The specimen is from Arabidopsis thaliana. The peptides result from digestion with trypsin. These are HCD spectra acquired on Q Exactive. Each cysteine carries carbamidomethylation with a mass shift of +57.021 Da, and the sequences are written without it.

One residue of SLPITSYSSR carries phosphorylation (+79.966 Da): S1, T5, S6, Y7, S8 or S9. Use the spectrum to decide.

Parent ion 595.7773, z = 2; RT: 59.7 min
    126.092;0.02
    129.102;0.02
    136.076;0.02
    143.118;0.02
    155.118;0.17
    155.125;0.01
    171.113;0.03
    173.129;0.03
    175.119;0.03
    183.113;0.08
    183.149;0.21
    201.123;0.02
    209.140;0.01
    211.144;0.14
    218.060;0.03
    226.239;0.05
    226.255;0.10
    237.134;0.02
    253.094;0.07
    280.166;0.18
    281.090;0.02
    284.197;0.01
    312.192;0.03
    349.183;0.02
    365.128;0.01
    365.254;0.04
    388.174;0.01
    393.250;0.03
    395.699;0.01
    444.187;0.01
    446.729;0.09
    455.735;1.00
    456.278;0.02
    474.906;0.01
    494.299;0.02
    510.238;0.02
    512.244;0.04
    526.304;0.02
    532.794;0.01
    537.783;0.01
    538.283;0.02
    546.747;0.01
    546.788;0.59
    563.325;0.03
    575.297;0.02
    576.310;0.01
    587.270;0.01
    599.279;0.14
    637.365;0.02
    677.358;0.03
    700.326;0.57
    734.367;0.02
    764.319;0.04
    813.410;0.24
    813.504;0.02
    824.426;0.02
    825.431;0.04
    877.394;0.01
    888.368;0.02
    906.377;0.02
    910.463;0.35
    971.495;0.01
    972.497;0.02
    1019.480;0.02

The evidence from y8^2 at 455.735, y6 at 700.326 and y8 at 910.463 fits S1 and not T5. The evidence from y8^2 at 455.735, y6 at 700.326 and y8 at 910.463 fits S1 and not S6. y8^2 at 455.735, y6 at 700.326 and y8 at 910.463 can be explained by S1 but not by Y7. The modification sits at S1, so the peptide is S[Phospho]LPITSYSSR.

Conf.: 0.99
Assignments:
mz,ion
136.076,imm(Y)
175.119,y1
183.113,b2-H3PO4
183.149,internal LP-CO
211.144,internal LP
253.094,a2
280.166,b3-H3PO4
281.090,b2
312.192,internal PIT
349.183,y3
393.250,b4-H3PO4
446.729,y8-H2O^2
455.735,y8^2
494.299,b5-H3PO4
512.244,y4
546.788,parent-H3PO4^2
599.279,y5
700.326,y6
813.410,y7
910.463,y8